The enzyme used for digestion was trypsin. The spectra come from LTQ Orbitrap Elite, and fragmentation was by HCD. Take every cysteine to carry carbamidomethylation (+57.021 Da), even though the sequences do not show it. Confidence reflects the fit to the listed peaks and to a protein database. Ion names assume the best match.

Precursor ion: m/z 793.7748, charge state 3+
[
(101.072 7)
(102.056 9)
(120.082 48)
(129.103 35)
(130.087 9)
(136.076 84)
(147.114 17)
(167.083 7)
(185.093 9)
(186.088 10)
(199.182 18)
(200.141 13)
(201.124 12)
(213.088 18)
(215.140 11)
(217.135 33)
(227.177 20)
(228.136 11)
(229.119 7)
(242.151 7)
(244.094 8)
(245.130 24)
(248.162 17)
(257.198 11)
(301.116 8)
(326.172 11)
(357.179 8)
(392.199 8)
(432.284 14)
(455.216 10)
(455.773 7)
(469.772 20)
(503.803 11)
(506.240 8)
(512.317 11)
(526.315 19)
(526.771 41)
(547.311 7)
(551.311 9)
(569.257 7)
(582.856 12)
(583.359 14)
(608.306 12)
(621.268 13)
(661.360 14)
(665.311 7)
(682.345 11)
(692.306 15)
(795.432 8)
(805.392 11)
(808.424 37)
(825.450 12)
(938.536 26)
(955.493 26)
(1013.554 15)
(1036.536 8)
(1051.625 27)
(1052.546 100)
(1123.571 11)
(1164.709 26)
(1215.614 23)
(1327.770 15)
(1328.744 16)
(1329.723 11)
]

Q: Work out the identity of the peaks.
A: {"y1": 147.11, "y2": 248.16, "y4": 432.28, "y5": 547.31, "y6": 661.36, "y7": 808.42, "y8": 955.49, "y9": 1052.55, "y10": 1215.61, "y10^2": 608.31, "b2": 257.20, "b2^2": 129.10, "b7": 825.45, "b8": 938.54, "b8^2": 469.77, "b9": 1051.63, "b9^2": 526.32, "b10": 1164.71, "b10^2": 582.86, "b11": 1327.77, "y1-NH3": 130.09, "internal PD-CO": 185.09, "internal LL-CO": 199.18, "internal NL-CO": 200.14, "internal DL-CO": 201.12, "internal PD": 213.09, "internal IT": 215.14, "internal PF-CO": 217.14, "internal LL": 227.18, "internal NL": 228.14, "internal DL": 229.12, "internal EN": 244.09, "internal PF": 245.13, "internal NDA": 301.12, "internal PDL": 326.17, "internal LEN": 357.18, "internal PFF": 392.20, "internal PDLE": 455.22, "internal PFFN": 506.24, "internal PDLEN": 569.26, "internal PFFND": 621.27, "internal PDLENL": 682.35, "internal PFFNDA": 692.31, "imm. E": 102.06, "imm. F": 120.08, "imm. Y": 136.08, "b10^2 iso1": 583.36}

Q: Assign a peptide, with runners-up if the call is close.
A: KKPDLENLLLYPFFNDAITK
Conf.: 99%
Other contenders: -

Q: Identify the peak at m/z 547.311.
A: The ion y5 accounts for m/z 547.311: the last 5 residues (DAITK), charge 1+.

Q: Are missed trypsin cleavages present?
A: After K1; 1 in total.

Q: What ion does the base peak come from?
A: The identity of the m/z 1052.546 peak is y9: the last 9 residues (PFFNDAITK), charge 1+.